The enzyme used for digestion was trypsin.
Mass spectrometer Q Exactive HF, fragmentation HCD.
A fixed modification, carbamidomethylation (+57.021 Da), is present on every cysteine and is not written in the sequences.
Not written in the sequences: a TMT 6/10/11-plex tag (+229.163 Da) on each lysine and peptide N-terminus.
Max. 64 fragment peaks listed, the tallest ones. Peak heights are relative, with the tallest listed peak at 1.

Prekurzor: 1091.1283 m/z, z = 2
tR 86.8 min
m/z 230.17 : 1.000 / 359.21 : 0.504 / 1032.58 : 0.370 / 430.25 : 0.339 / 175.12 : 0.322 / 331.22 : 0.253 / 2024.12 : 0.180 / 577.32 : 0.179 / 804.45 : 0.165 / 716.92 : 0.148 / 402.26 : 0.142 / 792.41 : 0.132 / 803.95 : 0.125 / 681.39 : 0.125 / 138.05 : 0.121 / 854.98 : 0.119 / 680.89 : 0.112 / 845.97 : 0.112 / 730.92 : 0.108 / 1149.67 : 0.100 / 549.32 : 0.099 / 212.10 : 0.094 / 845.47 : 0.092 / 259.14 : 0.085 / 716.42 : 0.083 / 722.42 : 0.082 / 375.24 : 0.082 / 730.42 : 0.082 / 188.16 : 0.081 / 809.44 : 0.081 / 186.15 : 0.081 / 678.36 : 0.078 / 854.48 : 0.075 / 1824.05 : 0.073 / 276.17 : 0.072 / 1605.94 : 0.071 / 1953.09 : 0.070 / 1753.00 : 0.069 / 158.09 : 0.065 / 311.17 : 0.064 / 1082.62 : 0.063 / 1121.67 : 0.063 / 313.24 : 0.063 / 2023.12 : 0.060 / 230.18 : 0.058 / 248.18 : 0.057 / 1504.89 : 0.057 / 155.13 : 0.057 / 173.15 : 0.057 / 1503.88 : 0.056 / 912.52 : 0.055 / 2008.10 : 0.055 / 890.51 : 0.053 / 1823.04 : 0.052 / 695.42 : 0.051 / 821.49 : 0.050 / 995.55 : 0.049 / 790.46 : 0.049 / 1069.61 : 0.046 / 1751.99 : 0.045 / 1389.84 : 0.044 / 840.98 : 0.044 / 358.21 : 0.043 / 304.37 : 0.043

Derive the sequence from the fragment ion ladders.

Precursor m/z = 1091.1283, charge = 2+, neutral mass = 2180.242 Da.

The y ladder begins at 19.018 (water plus a proton) and is read from the C-terminus:
y1 175.12: +156.10 = R
y2 276.17: +101.05 = T
y3 375.24: +99.07 = V
y(n) 722.42: +347.18 = a gap that this step does not resolve
y(n) 821.49: +99.07 = V
y(n) 1032.58: +211.09 = possibly N + P (order not shown)
y(n) 1389.84: +357.26 = K(+229.16)
y(n) 1503.88: +114.04 = N
y(n) 1751.99: +248.11 = possibly F + T (order not shown)
y(n) 1823.04: +71.05 = A
Step from the final y ion to the whole peptide (MH+): 358.21 = E with the terminal +229.16

b ions: N-terminus first, starting mass one proton (1.007):
b1 359.21: +358.20 = E with the terminal +229.16
b2 430.25: +71.04 = A
b3 577.32: +147.07 = F
b4 678.36: +101.04 = T
b5 792.41: +114.05 = N
b6 1149.67: +357.26 = K(+229.16)

Combined: EAFTNK<gap 211.09>V<gap 347.18>VTR. These steps give only the mass of each gap.

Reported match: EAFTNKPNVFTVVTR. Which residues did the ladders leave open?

- PN: calculated 211.096, observed 211.09
- FTV: calculated 347.185, observed 347.18
Calculated mass 2180.236 Da; observed 2180.242 Da.

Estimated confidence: 99%
Matched peaks: 158.09 y(1)-NH3+; 175.12 y(1)+; 212.10 internal PN; 230.17 intact tag; 259.14 y(2)-NH3+; 276.17 y(2)+; 311.17 internal PNV; 331.22 a(1)+; 358.21 y(3)-NH3+; 359.21 b(1)+; 375.24 y(3)+; 402.26 a(2)+; 430.25 b(2)+; 549.32 a(3)+; 577.32 b(3)+; 678.36 b(4)+; 680.89 b(8)++; 681.39 b(8)++ iso1; 695.42 y(10)++; 722.42 y(6)+; 730.42 b(9)++; 730.92 b(9)++ iso1; 792.41 b(5)+; 803.95 b(10)++; 804.45 y(7)-NH3+; 821.49 y(7)+; 845.47 b(11)-H2O++; 845.97 b(11)-H2O++ iso1; 854.48 b(11)++; 854.98 b(11)++ iso1; 995.55 b(14)-NH3++; 1032.58 y(9)+; 1082.62 precursor-NH3++; 1121.67 a(6)+; 1149.67 b(6)+; 1389.84 y(10)+; 1503.88 y(11)+; 1504.89 y(11)+ iso1; 1751.99 y(13)+; 1753.00 y(13)+ iso1; 1823.04 y(14)+; 1824.05 y(14)+ iso1